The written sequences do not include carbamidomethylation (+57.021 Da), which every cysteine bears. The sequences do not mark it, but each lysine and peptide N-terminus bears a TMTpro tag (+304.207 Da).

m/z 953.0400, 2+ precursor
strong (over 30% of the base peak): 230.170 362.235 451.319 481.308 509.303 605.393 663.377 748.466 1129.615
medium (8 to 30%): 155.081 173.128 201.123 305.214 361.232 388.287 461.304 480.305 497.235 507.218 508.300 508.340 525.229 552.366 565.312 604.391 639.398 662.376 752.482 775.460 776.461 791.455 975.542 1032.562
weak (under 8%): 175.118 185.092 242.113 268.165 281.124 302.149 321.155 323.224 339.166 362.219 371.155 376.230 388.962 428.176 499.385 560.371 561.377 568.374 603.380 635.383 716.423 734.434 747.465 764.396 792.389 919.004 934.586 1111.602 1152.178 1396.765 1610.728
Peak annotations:
451.319: y1
508.340: y2
605.393: y3
734.434: y4
791.455: y5
975.542: y7
1032.562: y8
1129.615: y9
565.312: y9++
1396.765: y12
362.235: b1
509.303: b2
663.377: b4
776.461: b5
716.423: y4-H2O
1111.602: y9-H2O
481.308: a2
635.383: a4
748.466: a5
155.081: internal PG
185.092: internal PS
242.113: internal GPS
268.165: internal PGL
302.149: internal FPG
339.166: internal PGPS
371.155: internal PSGE
525.229: internal PGPSGE
305.214: cleaved tag
Top hit: GFPGLPGPSGEPGK
Confidence: almost certain
Runners-up: nothing close
Formula: C75[13C]14H139N17[15N]4O24; Monoisotopic mass: 1904.0653 Da; Explained intensity: 66%; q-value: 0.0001; Observed mass: 1904.065 Da

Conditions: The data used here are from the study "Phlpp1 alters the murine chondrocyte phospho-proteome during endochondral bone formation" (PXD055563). The material is from Mus musculus. Conditions of this sample: material: chondrocytes; extract: total protein (unenriched); fraction: 12. The sample was digested using trypsin. The experiment used Orbitrap Fusion Lumos as its mass spectrometer.